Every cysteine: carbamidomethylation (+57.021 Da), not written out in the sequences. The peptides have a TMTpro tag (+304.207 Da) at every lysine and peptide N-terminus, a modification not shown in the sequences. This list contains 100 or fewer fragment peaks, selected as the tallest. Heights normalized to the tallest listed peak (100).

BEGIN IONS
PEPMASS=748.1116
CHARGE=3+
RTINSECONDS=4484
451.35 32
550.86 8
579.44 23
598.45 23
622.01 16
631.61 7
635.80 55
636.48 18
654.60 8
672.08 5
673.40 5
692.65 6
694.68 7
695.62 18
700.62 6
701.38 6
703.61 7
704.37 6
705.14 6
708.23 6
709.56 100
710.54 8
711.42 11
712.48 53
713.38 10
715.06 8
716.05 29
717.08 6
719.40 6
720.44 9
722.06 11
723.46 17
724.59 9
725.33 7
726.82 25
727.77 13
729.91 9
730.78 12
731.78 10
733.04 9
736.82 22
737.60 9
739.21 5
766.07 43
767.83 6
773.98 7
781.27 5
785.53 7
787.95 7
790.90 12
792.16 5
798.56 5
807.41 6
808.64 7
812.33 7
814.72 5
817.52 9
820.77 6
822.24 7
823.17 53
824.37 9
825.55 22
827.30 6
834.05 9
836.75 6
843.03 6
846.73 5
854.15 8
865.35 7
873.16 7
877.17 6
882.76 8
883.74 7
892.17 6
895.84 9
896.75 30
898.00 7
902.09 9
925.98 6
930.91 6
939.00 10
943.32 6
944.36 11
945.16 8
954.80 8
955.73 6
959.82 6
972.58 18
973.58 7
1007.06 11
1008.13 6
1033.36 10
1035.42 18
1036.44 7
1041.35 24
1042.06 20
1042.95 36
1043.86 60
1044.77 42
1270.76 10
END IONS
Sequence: LRPETAQGIFLNFK (99%)
Modified residues: only the fixed ones; Elemental formula: C92[13C]14H170N22[15N]4O26; Error: -0.0 ppm; Intensity explained: 36%; Bond coverage: 7 of 13; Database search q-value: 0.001; Source protein: Glycine--tRNA ligase (GARS1, P41250); Position in protein: 296-309; Taxon: Homo sapiens; Precursor neutral mass: 2241.313 Da; Peptide ends: one end was not made by the enzyme; Order taken from the database: L1-E4, T5-Q7, I9-F10
What each peak is: 451.35 (y1) | 550.86 (b7++) | 579.44 (b8++) | 598.45 (y2) | 635.80 (y8++ or b9++) | 709.56 (b10++) | 712.48 (y3) | 713.38 (y3 M+1) | 722.06 (y10++) | 766.07 (b11++) | 823.17 (b12++) | 825.55 (y4) | 896.75 (b13++) | 972.58 (y5 or b6) | 1270.76 (y8 or b9)

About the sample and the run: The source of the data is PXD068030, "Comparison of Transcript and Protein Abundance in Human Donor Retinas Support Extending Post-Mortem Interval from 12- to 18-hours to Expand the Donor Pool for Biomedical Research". Sampled organism(s): Homo sapiens. Recorded for this sample: material: retina (macular punch inferior to fovea); mixed in multiplex: post-mortem interval 12 h and 18 h, 7 donors; fraction: high pH fraction 40% acetonitrile. The protease here was trypsin. Instrument: Orbitrap Eclipse, CID. Fragment tolerance: 0.5 m/z.